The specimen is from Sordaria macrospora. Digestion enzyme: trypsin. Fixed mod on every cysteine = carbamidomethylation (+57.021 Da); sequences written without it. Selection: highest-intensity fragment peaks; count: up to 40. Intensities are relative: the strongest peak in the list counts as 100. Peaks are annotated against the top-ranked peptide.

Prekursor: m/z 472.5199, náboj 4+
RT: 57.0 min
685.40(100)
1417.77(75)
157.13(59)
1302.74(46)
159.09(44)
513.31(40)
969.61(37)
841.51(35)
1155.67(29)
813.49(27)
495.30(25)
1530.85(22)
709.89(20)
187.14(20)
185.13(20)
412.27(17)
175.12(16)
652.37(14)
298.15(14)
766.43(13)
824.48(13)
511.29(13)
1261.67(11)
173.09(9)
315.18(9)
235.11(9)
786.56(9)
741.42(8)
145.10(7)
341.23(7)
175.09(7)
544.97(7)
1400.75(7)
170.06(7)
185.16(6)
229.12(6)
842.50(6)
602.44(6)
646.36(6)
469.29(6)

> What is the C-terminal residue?
R, that is, arginine.

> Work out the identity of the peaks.
y1 +R (175.12), y6 (685.40), y7 +K (813.49), y10 +DFW (1261.67), b3 +RAL (341.23), b4 +A (412.27), b5 +T (513.31), b7 +ID (741.42), b5-H2O (495.30), internal-PVSNI (511.29), Imm-W (159.09)

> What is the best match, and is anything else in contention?
RALATIDFWKPVSNIR
Probability: 99%
Close rivals: n/a

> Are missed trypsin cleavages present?
1 missed: after R1.

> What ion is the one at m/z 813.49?
Ion y7 is the peak at m/z 813.49: the last 7 residues (KPVSNIR), charge 1+.

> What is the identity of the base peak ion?
You are looking at y6 at m/z 685.40, which corresponds to the last 6 residues (PVSNIR), charge 1+.

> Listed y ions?
y1, y6, y7 and y10.